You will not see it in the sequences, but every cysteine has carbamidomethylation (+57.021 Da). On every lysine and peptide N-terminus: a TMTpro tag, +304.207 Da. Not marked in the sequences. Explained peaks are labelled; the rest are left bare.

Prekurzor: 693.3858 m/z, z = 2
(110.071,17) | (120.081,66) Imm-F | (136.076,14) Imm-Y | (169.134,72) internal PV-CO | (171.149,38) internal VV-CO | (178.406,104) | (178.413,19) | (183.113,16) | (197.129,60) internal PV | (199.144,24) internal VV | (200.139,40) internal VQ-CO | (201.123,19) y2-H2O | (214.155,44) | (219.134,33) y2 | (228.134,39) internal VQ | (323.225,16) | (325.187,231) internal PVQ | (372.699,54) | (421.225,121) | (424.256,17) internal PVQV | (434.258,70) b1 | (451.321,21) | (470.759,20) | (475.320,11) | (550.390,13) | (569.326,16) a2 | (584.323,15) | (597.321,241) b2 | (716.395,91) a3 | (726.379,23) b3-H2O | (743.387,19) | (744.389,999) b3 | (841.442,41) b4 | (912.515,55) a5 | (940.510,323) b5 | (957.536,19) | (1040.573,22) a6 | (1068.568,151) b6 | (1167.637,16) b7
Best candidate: EYFPVQVVT [very high]
Modified residues: only the fixed ones
Molecular formula: C60[13C]7H101N11[15N]2O18
Share of listed intensity explained: 84%
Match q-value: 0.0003
Precursor neutral mass: 1384.757 Da
Order taken from the database: V8-T9

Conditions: This sample is of Homo sapiens origin. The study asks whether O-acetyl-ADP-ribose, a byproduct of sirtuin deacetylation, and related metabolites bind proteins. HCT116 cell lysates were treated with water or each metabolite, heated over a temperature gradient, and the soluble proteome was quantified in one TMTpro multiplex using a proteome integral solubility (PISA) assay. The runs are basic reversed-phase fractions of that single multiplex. Recorded for this sample: strain: HCT116; material: cell lysate; extract: soluble fraction after 48-58 °C heat gradient; multiplexed treatments: water control, O-acetyl-ADP-ribose, ADP-ribose, nicotinamide, NAD, AMP (1 mM each). Proteins were digested with trypsin. Setup: Orbitrap Fusion Lumos, HCD.